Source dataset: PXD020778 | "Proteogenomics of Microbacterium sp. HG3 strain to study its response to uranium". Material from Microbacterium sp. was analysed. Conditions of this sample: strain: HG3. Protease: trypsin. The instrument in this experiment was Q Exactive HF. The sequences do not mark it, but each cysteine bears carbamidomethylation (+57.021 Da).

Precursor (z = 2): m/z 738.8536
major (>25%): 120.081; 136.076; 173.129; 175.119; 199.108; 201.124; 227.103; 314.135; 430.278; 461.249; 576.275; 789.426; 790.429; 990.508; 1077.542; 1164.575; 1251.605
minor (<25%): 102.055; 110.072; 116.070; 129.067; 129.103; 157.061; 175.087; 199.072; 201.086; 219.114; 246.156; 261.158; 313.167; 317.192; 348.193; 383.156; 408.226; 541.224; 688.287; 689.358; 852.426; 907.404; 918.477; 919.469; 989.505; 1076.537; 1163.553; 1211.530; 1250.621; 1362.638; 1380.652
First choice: PESSSAEPFDLAAR
P(correct): 99%
PTMs: none
Molecular formula: C63H97N17O24
Mass error: +2.3 ppm
Neutral mass: 1475.693 Da
Peptide ends: one end was not made by the enzyme
Order not fixed by the main ion series: P1-E2, P8-D10
Interpreted peaks:
y1	175.119
y2	246.156
y3	317.192
y4	430.278
y7	789.426
y8	918.477
y9	989.505
y10	1076.537
b2	227.103
b3	314.135
b4-H2O	383.156
b6-H2O	541.224
a2	199.108
internal AE	201.086
imm E	102.055
imm F	120.081